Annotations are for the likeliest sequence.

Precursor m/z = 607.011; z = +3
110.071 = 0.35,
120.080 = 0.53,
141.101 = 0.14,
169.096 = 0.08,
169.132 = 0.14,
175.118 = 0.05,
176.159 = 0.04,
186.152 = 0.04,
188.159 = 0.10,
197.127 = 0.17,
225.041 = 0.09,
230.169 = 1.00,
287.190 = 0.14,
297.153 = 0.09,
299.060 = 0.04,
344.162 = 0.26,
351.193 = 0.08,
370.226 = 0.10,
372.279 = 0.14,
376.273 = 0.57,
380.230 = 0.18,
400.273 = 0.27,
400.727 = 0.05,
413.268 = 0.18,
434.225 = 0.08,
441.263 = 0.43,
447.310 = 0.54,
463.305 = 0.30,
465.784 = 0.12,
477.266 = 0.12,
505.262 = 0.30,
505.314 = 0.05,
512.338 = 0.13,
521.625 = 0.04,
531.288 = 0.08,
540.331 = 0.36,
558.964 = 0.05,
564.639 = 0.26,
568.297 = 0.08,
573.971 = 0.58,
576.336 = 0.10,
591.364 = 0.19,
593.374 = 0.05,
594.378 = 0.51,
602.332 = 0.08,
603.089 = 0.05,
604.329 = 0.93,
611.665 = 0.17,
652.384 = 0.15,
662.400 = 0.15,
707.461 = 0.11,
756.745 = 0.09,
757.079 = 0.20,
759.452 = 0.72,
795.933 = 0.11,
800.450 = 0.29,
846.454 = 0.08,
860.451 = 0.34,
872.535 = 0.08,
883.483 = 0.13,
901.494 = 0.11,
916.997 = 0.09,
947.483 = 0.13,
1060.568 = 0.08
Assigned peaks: y1 (376.273), y2 (463.305), y3 (591.364), y4 (662.400), y5 (759.452), y5++ (380.230), y6 (872.535), b2 (434.225), b3 (505.262), b4 (604.329), b6 (800.450), b7 (947.483), b8 (1060.568), b2-CH4SO (370.226), b3-CH4SO (441.263), b4-CH4SO (540.331), b7-CH4SO (883.483), a3 (477.266), a4 (576.336), internal PAQ (297.153), internal PVM[Oxidation] (344.162), tag ion (230.169)
Match: [TMT6plex]-M[Oxidation]GAVPVM[Oxidation]IPAQSK[TMT6plex]
Probability correct: 99%
Modified residues: a TMT 6/10/11-plex tag on the N-terminus, oxidation on M1, oxidation on M7 and a TMT 6/10/11-plex tag on K13 | Formula: C74[13C]8H141N17[15N]2O22S2 | Bonds covered: 10 of 12 | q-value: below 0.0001 | Stretches of unproven order: M1-G2, P5-V6

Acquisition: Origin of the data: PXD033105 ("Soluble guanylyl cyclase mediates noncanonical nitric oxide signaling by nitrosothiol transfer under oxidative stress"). The study's record names Mus musculus and Rattus norvegicus. The peptides come from proteins digested with trypsin. The mass spectrometer was Q Exactive HF.